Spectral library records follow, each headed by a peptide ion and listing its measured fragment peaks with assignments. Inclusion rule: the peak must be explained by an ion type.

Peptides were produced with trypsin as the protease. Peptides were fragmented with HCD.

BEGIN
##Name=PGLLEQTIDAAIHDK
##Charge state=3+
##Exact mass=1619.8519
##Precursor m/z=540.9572
       m/z        int        ion
--------------------------------
   769.384        100         y7
   399.197         56         y3
   147.113         37         y1
   110.071         36      Imm-H
   268.165         32         b3
   510.292         30         b5
   721.388         29      b7-18
   155.082         25         b2
   583.319         25         y5
   101.071         21      Imm-Q
   130.086         21      y1-17
   129.102         20      y1-18
   512.282         20         y4
   258.108         19 internal DAA
   638.349         18         b6
   739.400         17         b7
   381.248         16         b4
   353.255         15         a4
   882.466         14         y8
   262.138         11         y2
   102.055         10      Imm-E
END
Probability correct: 99%

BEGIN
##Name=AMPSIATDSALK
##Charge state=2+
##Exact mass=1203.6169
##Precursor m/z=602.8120
       m/z        int        ion
--------------------------------
   501.776        100      y10^2
   905.493         82         y9
   705.378         73         y7
   818.462         69         y8
  1002.546         68        y10
   175.090         63         a2
   129.102         42      y1-18
   147.113         39         y1
   634.338         37         y6
   298.175         23 internal PSI
   280.164         23 internal PSI-18
   418.263         20         y4
   203.085         18         b2
   130.086         17      y1-17
   104.053         16      Imm-M
END
Probability correct: 99%

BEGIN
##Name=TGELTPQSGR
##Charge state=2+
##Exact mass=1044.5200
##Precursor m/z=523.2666
       m/z        int        ion
--------------------------------
   544.283        100         y5
   645.330         42         y6
   288.119         36         b3
   159.076         31         b2
   758.413         28         y7
   102.055         12      Imm-E
   272.645         12       y5^2
   187.071          9 internal GE
   243.135          7 internal EL
   131.082          7         a2
   175.119          7         y1
   887.454          6         y8
   401.203          6         b4
   484.240          6      b5-18
   215.139          6 internal LT
   300.155          5 internal GEL
   270.109          5      b3-18
   319.173          5         y3
   944.476          5         y9
   187.145          4 internal LT-28
   226.119          4 internal PQ
   527.259          3      y5-17
   447.229          3         y4
   502.253          3         b5
   383.193          3      b4-18
   197.128          3 internal LT-18
   323.173          3       y6^2
   101.071          3      Imm-Q
   141.066          3      b2-18
   260.125          3         a3
   474.254          2         a5
END
Probability correct: 99%